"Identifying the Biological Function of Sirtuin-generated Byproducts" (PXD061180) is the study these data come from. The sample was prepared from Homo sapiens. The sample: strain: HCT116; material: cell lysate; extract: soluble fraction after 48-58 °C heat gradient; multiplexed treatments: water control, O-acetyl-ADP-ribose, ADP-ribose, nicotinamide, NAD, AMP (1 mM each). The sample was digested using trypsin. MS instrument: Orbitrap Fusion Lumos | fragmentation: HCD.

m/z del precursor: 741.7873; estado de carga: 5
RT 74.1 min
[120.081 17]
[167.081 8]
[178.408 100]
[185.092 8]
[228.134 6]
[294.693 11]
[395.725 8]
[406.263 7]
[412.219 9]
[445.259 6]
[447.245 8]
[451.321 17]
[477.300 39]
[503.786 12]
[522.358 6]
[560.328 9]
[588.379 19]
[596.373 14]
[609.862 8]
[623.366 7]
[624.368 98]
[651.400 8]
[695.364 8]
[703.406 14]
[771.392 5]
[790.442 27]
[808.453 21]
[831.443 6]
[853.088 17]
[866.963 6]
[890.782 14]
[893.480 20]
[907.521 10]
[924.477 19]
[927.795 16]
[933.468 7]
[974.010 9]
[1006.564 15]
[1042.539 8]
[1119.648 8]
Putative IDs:
- [+304.2071]-TAFPSVQINTEEHVDAADQEVILW[+3.9949]DHK[+304.2071]	strong
Modifications: a TMTpro tag on the N-terminus, oxidation to kynurenine on W24 and a TMTpro tag on K27; Formula: C152[13C]14H256N38[15N]4O53; Calculated mass: 3703.8979 Da; Precursor mass error: +0.6 ppm; Share of listed intensity explained: 76%; Bonds covered: 19 of 26; Protein: Golgi-resident adenosine 3',5'-bisphosphate 3'-phosphatase (BPNT2, Q9NX62); Protein positions: 123-149; Taxon: Homo sapiens; Measured neutral mass: 3703.900 Da; Order not fixed by the main ion series: P4-S5, N9-E12, A17-E20
Assignments: 451.32 y1+; 588.38 y2+; 294.69 y2++; 703.41 y3+; 893.48 y4+; 447.25 y4++; 1006.56 y5+; 503.79 y5++; 1119.65 y6+; 560.33 y6++; 609.86 y7++; 831.44 y11++; 866.96 y12++; 924.48 y13++; 974.01 y14++; 1042.54 y15++; 695.36 y15+++; 853.09 y19+++; 890.78 y20+++; 933.47 y21+++; 406.26 b1+; 477.30 b2+; 624.37 b3+; 808.45 b5+; 907.52 b6+; 790.44 b5-H2O+; 596.37 a3+; 167.08 PS-H2O internal; 185.09 PS internal; 228.13 VQ internal; 412.22 PSVQ internal; 120.08 immonium F